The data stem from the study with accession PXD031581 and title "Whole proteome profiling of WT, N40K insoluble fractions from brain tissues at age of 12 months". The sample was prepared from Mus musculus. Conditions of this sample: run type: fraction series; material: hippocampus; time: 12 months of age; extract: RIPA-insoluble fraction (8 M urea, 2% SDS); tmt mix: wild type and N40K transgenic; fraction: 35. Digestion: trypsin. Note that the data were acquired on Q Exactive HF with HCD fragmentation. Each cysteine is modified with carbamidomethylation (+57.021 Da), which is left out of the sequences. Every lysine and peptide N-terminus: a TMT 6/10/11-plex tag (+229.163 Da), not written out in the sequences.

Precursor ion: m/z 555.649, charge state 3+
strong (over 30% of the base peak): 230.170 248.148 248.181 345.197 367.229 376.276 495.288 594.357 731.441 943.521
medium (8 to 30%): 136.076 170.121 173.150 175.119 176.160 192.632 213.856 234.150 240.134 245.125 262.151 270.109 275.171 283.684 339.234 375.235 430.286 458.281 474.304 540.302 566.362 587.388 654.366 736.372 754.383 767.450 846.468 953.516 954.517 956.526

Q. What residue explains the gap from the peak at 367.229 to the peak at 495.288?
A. The gap is 128.059, which matches glutamine (Q), residue mass 128.059.

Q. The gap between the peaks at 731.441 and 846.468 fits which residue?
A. Spacing 115.027 -> aspartate (D), residue mass 115.027.

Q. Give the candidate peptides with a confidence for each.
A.
* HQVQPDGSLVISR [99%]

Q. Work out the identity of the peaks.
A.
* 495.29 = b2
* 230.17 = intact tag
* 367.23 = b1
* 731.44 = y7
* 248.15 = b2^2
* 594.36 = b3
* 943.52 = y9
* 175.12 = y1
* 339.23 = a1
* 846.47 = y8
* 474.30 = y4
* 566.36 = a3
* 375.24 = y3
* 262.15 = y2
* 245.13 = y2-NH3
* 587.39 = y5
* 270.11 = int PDG